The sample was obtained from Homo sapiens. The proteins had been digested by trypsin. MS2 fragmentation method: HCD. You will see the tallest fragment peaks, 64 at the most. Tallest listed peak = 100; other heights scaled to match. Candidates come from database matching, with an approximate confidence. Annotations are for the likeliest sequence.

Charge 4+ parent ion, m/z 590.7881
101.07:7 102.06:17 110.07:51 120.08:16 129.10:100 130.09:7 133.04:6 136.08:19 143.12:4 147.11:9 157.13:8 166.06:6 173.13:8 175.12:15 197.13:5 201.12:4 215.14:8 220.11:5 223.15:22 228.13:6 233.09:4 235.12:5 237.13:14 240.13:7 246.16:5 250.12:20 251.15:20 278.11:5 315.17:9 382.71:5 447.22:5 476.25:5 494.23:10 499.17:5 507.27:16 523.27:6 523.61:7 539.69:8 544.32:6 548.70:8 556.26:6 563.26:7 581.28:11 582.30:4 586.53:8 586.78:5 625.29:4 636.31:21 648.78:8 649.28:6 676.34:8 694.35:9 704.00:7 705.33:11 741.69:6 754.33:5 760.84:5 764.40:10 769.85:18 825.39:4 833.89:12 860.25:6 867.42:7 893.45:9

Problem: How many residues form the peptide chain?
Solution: Its length is 19 residues.

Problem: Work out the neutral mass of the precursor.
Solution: Take the m/z, subtract 1.00728, multiply what remains by 4, and you get 2359.123 Da.

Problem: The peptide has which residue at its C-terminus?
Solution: Arginine (R)

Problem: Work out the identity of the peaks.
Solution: 175.12 y1 +R | 246.16 y2 +A | 507.27 y4 +NF | 636.31 y5 +E | 764.40 y6 +K | 382.71 y6^2 | 893.45 y7 +E | 447.22 y7^2 | 648.78 y10^2 +NC[Carbamidomethyl]E | 705.33 y11^2 +L | 769.85 y12^2 +E | 833.89 y13^2 +K | 556.26 y13^3 | 704.00 y17^3 | 741.69 y18^3 +I | 251.15 b2 +HI | 494.23 b4 +NE | 694.35 b6 +SL | 476.25 b8^2 +KE | 760.84 y12-18^2 | 825.39 y13-17^2 | 563.26 b5-18 | 676.34 b6-18 | 223.15 a2 | 586.53 precursor-17^4 | 173.13 internal SL-28 | 201.12 internal SL | 228.13 internal IN | 102.06 imm. E | 110.07 imm. H | 120.08 imm. F | 133.04 imm. C(cam) | 586.78 precursor-17^4 isotope

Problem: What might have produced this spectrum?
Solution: HINESLKELNC[Carbamidomethyl]EEKENFAR
Reliability: 99%